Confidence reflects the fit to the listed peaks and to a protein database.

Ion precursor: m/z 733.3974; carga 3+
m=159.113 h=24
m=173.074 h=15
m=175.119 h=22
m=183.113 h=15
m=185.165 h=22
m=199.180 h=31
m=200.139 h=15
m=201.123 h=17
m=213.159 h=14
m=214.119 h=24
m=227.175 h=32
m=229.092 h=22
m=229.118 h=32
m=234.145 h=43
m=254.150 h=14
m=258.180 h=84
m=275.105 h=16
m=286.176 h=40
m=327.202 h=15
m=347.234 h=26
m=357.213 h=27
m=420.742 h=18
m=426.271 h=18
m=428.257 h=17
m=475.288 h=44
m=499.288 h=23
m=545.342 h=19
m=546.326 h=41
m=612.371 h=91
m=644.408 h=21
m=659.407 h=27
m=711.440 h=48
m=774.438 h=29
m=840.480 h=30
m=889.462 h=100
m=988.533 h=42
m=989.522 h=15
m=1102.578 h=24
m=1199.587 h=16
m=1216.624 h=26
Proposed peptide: K[Carboxymethyl]VAAALVEAANNVDDLAGALSK (65%); [Carboxymethyl]-KVAAALVEAANNVDDLAGALSK (5%)
Peak labels (top candidate):
ion	m/z
a1	159.113
internal LV-28	185.165
y4-17^2	201.123
internal LV	213.159
internal NV	214.119
internal NN	229.092
internal VE	229.118
y2	234.145
a2	258.180
b2	286.176
internal AAAL	327.202
y3	347.234
b3	357.213
b8^2	420.742
b4	428.257
y5	475.288
b5	499.288
y6	546.326
b6	612.371
y7	659.407
b7	711.440
y8	774.438
b8	840.480
y9	889.462
y10	988.533
y11	1102.578
y12-17	1199.587
y12	1216.624

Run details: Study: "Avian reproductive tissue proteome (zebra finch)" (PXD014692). Derived from Taeniopygia guttata. Experimental condition: run type: fraction series; extract: RIPA buffer protein extract, SDS-PAGE in-gel tryptic digest. Digested with trypsin. For these measurements the instrument was Q Exactive and fragmentation was done by HCD.